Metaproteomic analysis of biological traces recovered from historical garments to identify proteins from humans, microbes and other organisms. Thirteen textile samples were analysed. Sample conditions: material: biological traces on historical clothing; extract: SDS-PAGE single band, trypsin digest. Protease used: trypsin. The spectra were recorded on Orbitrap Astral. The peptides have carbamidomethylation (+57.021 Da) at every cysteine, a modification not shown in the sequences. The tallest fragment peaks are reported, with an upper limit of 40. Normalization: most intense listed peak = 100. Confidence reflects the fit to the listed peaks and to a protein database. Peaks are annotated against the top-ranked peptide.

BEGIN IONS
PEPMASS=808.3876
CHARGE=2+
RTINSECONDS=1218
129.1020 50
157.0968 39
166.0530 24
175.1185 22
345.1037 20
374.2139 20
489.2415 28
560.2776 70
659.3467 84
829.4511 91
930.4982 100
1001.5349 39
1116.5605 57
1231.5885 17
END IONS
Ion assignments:
175.1185  y1
374.2139  y3
489.2415  y4
560.2776  y5
659.3467  y6
829.4511  y8
930.4982  y9
1001.5349  y10
1116.5605  y11
1231.5885  y12
157.0968  b2
129.1020  a2
Peptide: GVGNGN[Deamidated]DATGLVAN[Deamidated]AQR
Confidence in the match: 0.60
Competing matches: GVGN[Deamidated]GNDATGLVAN[Deamidated]AQR, 0.30; GVGNGN[Deamidated]DATGLVANAQ[Deamidated]R, 0.05
The fragments leave the site open.